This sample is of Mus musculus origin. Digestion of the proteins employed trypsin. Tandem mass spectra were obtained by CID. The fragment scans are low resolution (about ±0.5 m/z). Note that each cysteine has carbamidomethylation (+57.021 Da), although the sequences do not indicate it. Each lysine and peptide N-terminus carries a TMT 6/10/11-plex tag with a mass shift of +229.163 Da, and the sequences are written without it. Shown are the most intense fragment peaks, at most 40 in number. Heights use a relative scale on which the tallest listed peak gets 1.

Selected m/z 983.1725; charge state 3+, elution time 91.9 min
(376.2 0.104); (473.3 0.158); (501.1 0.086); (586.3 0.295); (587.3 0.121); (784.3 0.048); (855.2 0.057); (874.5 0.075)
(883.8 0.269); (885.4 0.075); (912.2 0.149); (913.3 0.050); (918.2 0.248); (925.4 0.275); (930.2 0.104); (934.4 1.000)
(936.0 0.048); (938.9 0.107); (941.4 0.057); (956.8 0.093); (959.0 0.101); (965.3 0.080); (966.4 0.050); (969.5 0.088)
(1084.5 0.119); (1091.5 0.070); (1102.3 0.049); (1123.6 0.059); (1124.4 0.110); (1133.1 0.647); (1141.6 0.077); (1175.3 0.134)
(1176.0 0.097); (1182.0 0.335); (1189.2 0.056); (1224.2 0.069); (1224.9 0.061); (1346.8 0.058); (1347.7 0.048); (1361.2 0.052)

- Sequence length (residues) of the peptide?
  The peptide has 24 residues.

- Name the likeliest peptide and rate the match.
  RDS[+79.9663]VGGEGDREVLLGDAGPGDLPK
Confidence: very high

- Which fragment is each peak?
  y1 at 376.2; y2 at 473.3; y3 at 586.3; y6 at 855.2; y15^2+ at 883.8; y16^2+ at 941.4; y22^2+ at 1224.2; b2 at 501.1; b15^2+ at 925.4; b20^2+ at 1124.4; b21^2+ at 1182.0; y8-H2O at 965.3; y15-H2O^2+ at 874.5; y22-H3PO4^2+ at 1175.3; b9-H3PO4 at 1084.5; b16-H3PO4^2+ at 934.4; b21-H3PO4^2+ at 1133.1; b22-H3PO4^2+ at 1189.2; y7 or b7-H3PO4 at 912.2; y17^2+ or b17-H3PO4^2+ at 969.5; y3 isotope at 587.3

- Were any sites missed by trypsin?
  The number of missed sites is 2: after R1 and R10.